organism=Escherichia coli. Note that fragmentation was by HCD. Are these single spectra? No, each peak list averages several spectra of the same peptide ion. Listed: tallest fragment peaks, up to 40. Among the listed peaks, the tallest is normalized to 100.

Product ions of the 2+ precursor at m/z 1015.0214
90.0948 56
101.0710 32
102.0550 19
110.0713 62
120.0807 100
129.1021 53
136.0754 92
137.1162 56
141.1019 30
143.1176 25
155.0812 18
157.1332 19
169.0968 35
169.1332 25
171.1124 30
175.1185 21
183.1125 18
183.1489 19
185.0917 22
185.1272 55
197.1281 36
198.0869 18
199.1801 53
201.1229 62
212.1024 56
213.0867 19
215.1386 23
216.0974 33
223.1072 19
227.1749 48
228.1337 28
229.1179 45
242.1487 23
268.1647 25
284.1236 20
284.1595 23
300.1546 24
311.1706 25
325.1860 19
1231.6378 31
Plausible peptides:
#1 SYTFSIVPNALGK(+8.01)DDEVR(+10.01)	60%
#2 none of these	40%
Fragment assignments: imm(F) 120.0807, imm(Y) 136.0754, y1 185.1272, y11 1231.6378, int VPN 311.1706, int ALG 242.1487, a2 223.1072, imm(E) 102.0550